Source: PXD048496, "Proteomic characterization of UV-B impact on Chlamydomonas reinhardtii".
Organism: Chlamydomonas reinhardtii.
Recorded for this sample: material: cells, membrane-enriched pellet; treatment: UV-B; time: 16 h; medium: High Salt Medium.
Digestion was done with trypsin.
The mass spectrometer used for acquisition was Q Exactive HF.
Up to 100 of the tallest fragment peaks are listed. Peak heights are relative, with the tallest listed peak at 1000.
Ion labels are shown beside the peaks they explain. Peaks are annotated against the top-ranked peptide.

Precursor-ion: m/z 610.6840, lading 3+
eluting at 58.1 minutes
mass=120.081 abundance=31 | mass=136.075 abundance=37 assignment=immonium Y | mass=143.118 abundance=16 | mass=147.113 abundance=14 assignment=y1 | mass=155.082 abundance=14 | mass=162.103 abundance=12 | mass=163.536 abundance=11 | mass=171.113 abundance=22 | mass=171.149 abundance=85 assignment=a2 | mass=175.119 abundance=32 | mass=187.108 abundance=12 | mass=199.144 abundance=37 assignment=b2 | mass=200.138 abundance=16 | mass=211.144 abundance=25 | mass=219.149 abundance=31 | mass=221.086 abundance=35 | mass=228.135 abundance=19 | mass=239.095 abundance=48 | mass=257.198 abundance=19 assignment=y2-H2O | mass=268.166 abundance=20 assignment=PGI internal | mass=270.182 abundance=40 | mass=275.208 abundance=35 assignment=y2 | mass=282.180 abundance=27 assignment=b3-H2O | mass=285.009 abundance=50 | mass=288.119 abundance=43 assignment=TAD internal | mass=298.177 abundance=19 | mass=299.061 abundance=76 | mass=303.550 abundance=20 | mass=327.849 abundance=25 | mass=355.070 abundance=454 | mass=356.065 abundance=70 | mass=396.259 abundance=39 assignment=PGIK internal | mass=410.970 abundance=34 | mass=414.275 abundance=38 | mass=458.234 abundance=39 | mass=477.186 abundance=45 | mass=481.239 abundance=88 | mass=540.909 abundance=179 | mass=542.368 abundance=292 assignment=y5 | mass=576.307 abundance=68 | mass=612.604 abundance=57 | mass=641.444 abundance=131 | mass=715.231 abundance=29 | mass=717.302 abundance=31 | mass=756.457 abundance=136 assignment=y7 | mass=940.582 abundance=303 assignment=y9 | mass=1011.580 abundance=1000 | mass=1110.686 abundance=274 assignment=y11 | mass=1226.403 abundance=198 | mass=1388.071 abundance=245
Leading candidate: VVTADAYVAALDVPGIKK (strong)
Mods: none
Molecular formula: C84H140N20O25
Precursor error: +0.2 ppm
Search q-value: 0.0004
From protein: Zeta-carotene desaturase (CHLRE_07g314150v5, A8I647)
Residues: 355-372
Taxon: Chlamydomonas reinhardtii
Precursor neutral mass: 1829.030 Da
Order not fixed by the main ion series: T3-Y7, V8-A9, A10-L11, D12-V13, P14-I16